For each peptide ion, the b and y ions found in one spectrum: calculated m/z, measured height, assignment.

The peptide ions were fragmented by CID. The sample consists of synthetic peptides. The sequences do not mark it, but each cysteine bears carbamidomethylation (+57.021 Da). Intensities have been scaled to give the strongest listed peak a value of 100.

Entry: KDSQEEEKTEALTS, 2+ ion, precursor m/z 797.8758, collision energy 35
244.129 = 3 b2; 320.182 = 1 y3; 331.161 = 3 b3; 391.219 = 2 y4; 459.220 = 4 b4;
487.725 = 1 b8²⁺; 520.261 = 2 y5; 538.249 = 5 b9²⁺; 568.770 = 2 y10²⁺; 588.262 = 15 b5;
602.770 = 9 b10²⁺; 621.309 = 6 y6; 632.799 = 3 y11²⁺; 638.289 = 18 b11²⁺; 676.315 = 6 y12²⁺;
694.831 = 100 b12²⁺; 717.305 = 25 b6; 733.828 = 8 y13²⁺; 745.354 = 94 b13²⁺; 749.404 = 14 y7;
846.348 = 34 b7; 878.447 = 11 y8; 974.443 = 21 b8; 1007.489 = 10 y9; 1075.490 = 8 b9;
1136.532 = 5 y10; 1204.533 = 19 b10; 1264.590 = 2 y11; 1275.570 = 16 b11; 1351.622 = 10 y12;
1388.654 = 8 b12; 1466.649 = 9 y13

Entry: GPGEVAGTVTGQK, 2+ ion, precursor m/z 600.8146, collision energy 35
212.103 = 3 b3; 332.193 = 7 y3; 341.146 = 20 b4; 430.745 = 5 y9²⁺; 433.241 = 16 y4;
440.214 = 23 b5; 495.267 = 2 y10²⁺; 511.251 = 22 b6; 523.777 = 2 y11²⁺; 532.309 = 11 y5;
568.273 = 8 b7; 572.304 = 16 y12²⁺; 633.357 = 11 y6; 669.320 = 2 b8; 690.378 = 76 y7;
761.415 = 100 y8; 768.389 = 6 b9; 860.484 = 56 y9; 869.436 = 5 b10; 926.458 = 1 b11;
989.526 = 4 y10; 1046.548 = 9 y11; 1054.516 = 6 b12

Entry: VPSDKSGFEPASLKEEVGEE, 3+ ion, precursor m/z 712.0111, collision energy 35
277.103 = 2 y2; 334.124 = 5 y3; 399.187 = 2 b4; 433.193 = 5 y4; 474.227 = 11 b9²⁺;
510.248 = 2 y9²⁺; 522.753 = 4 b10²⁺; 527.282 = 1 b5; 558.272 = 8 b11²⁺; 562.235 = 2 y5;
594.293 = 30 y11²⁺; 601.788 = 7 b12²⁺; 614.314 = 2 b6; 658.814 = 9 y12²⁺; 691.278 = 9 y6;
722.378 = 2 b14²⁺; 760.859 = 2 y14²⁺; 786.899 = 7 b15²⁺; 804.375 = 5 y15²⁺; 818.404 = 4 b8;
819.373 = 12 y7; 851.420 = 33 b16²⁺; 868.423 = 2 y16²⁺; 900.954 = 83 b17²⁺; 925.936 = 3 y17²⁺;
929.465 = 30 b18²⁺; 932.457 = 6 y8; 947.447 = 29 b9; 969.452 = 31 y18²⁺; 993.986 = 100 b19²⁺;
1017.979 = 11 y19²⁺; 1019.489 = 14 y9; 1090.526 = 4 y10; 1115.537 = 2 b11; 1187.579 = 8 y11;
1315.653 = 1 b13

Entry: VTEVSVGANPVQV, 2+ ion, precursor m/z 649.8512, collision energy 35
201.123 = 2 b2; 246.145 = 10 y2; 330.166 = 8 b3; 345.213 = 3 y3; 429.234 = 31 b4;
442.266 = 41 y4; 516.266 = 17 b5; 556.309 = 60 y5; 615.335 = 74 b6; 627.346 = 58 y6;
672.356 = 8 b7; 684.367 = 100 y7; 743.393 = 36 b8; 783.436 = 18 y8; 857.436 = 32 b9;
870.468 = 39 y9; 954.489 = 2 b10; 969.536 = 5 y10; 1053.557 = 38 b11; 1181.616 = 3 b12

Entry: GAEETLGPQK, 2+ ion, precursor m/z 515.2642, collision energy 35
147.113 = 2 y1; 258.108 = 8 b3; 275.171 = 2 y2; 322.192 = 3 y6²⁺; 372.224 = 26 y3;
386.714 = 4 y7²⁺; 387.151 = 12 b4; 429.246 = 100 y4; 451.235 = 33 y8²⁺; 486.753 = 9 y9²⁺;
488.199 = 17 b5; 542.330 = 22 y5; 601.283 = 48 b6; 643.377 = 29 y6; 658.304 = 18 b7;
755.357 = 41 b8; 772.420 = 25 y7; 883.416 = 20 b9; 901.463 = 9 y8

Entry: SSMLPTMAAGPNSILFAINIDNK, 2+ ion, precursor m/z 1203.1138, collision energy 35
376.183 = 8 y3; 419.196 = 4 b4; 489.267 = 10 y4; 516.249 = 9 b5; 603.310 = 38 y5;
617.296 = 1 b6; 624.353 = 1 y11²⁺; 681.375 = 3 y12²⁺; 716.394 = 22 y6; 729.901 = 6 y13²⁺;
748.337 = 5 b7; 758.412 = 7 y14²⁺; 787.431 = 27 y7; 793.930 = 6 y15²⁺; 819.374 = 9 b8;
829.449 = 4 y16²⁺; 890.411 = 18 b9; 894.969 = 3 y17²⁺; 934.499 = 38 y8; 945.493 = 6 y18²⁺;
947.432 = 10 b10; 994.019 = 100 y19²⁺; 1044.485 = 4 b11; 1047.583 = 42 y9; 1050.562 = 45 y20²⁺;
1158.528 = 9 b12; 1159.598 = 22 y22²⁺; 1160.667 = 28 y10; 1245.560 = 7 b13; 1247.699 = 9 y11;
1358.644 = 18 b14; 1361.742 = 2 y12; 1458.795 = 44 y13; 1471.728 = 16 b15; 1515.817 = 90 y14;
1586.854 = 53 y15; 1618.797 = 17 b16; 1657.891 = 37 y16; 1689.834 = 13 b17; 1788.931 = 5 y17;
1802.918 = 27 b18; 1889.979 = 3 y18; 1916.961 = 6 b19; 1987.032 = 22 y19

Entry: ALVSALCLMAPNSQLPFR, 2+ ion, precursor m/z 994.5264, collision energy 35
371.229 = 1 b4; 419.240 = 22 y3; 442.266 = 2 b5; 532.324 = 10 y4; 555.350 = 3 b6;
637.340 = 3 y11²⁺; 660.383 = 4 y5; 715.381 = 4 b7; 717.355 = 14 y12²⁺; 747.415 = 5 y6;
773.897 = 4 y13²⁺; 809.416 = 3 y14²⁺; 828.465 = 13 b8; 852.932 = 4 y15²⁺; 861.458 = 3 y7;
902.466 = 2 y16²⁺; 958.510 = 100 y8; 959.505 = 67 b9; 1029.548 = 56 y9; 1030.542 = 60 b10;
1160.588 = 20 y10; 1241.638 = 2 b12; 1273.672 = 8 y11; 1328.670 = 1 b13; 1433.703 = 9 y12;
1456.729 = 6 b14; 1546.787 = 3 y13; 1569.813 = 23 b15; 1813.934 = 2 b17